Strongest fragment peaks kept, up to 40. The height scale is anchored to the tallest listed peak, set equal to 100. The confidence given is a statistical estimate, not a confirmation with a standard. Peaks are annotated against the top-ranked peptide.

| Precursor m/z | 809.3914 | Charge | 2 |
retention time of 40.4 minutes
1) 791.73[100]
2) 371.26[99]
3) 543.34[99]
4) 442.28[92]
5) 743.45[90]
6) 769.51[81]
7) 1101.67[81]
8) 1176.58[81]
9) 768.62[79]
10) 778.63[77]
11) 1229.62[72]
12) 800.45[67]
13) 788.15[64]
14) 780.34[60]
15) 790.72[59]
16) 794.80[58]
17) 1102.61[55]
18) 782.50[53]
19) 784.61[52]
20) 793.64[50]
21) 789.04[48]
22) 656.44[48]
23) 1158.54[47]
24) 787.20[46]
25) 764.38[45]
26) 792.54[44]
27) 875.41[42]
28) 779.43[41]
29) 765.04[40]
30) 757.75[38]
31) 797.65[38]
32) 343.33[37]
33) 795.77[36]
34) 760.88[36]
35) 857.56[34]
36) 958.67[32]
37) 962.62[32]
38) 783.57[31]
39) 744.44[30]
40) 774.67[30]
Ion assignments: [(371.26, "y3+ +PRV"), (442.28, "y4+ +A"), (543.34, "y5+ +T"), (656.44, "y6+ +L"), (743.45, "y7+ +S"), (1101.67, "y11+"), (1229.62, "y12+ +Q"), (875.41, "b9+"), (1176.58, "b12+ +SLT"), (1158.54, "b12-H2O+"), (800.45, "precursor-H2O++"), (744.44, "y7+ 13C"), (1102.61, "y11+ 13C")]
Peptide call: DDSAQGSDVSLTAPRV (probable, 90%)
Chemical formula: C65H108N20O28; Theoretical neutral mass: 1616.7642 Da; Precursor error: +2.5 ppm; Share of listed intensity explained: 40%; Bond coverage: 7 of 15; Stretches of unproven order: D1-A4, G6-V9, P14-V16

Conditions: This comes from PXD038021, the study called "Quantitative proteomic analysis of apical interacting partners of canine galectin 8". The sample is from Canis lupus familiaris. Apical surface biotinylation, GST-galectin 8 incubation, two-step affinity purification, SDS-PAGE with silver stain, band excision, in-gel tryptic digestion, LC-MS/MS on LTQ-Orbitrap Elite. The sample: treatment: GST-galectin 8 pull-down; extract: apical biotinylation and two-step affinity purification. Proteolysis: trypsin. Recorded with CID fragmentation (instrument: LTQ Orbitrap Elite). Fragment tolerance: 0.5 m/z.